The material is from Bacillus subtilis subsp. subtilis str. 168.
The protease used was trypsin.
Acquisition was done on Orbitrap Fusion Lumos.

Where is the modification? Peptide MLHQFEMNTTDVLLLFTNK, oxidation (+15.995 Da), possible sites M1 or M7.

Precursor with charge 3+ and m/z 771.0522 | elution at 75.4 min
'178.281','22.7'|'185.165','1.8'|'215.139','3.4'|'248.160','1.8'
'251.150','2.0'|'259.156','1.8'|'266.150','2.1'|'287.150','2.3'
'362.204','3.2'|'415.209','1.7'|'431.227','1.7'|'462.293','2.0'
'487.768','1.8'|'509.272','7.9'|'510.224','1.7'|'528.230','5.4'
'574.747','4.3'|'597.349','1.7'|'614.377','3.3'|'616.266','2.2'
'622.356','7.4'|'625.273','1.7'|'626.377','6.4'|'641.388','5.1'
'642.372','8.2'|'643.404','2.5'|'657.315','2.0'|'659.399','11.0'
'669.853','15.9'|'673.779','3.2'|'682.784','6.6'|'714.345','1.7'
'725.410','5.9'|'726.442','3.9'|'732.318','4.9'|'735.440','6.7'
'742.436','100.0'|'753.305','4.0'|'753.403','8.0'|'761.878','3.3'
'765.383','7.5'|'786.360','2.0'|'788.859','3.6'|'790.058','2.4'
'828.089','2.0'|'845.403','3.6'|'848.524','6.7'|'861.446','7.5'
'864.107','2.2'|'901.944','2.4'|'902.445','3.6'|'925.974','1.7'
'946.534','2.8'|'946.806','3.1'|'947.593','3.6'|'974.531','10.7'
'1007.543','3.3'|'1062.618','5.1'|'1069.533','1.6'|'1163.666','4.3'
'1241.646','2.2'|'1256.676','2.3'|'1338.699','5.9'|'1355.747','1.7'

Site: M7. Peptide: MLHQFEM[Oxidation]NTTDVLLLFTNK. Placement on M7 fits b5 at 657.315 and b6 at 786.360; placement on M1 does not.

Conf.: high
Fragment matches: 362.204 is y3; 509.272 is y4; 574.747 is b9^2+; 616.266 is b10-H2O^2+; 622.356 is y5; 625.273 is b10^2+; 657.315 is b5; 673.779 is b11-H2O^2+; 682.784 is b11^2+; 732.318 is b12^2+; 735.440 is y6; 765.383 is precursor-NH3^3+; 786.360 is b6; 788.859 is b13^2+; 845.403 is b14^2+; 848.524 is y7; 901.944 is b15^2+; 902.445 is b15^2+ M+1; 947.593 is y8; 1062.618 is y9; 1163.666 is y10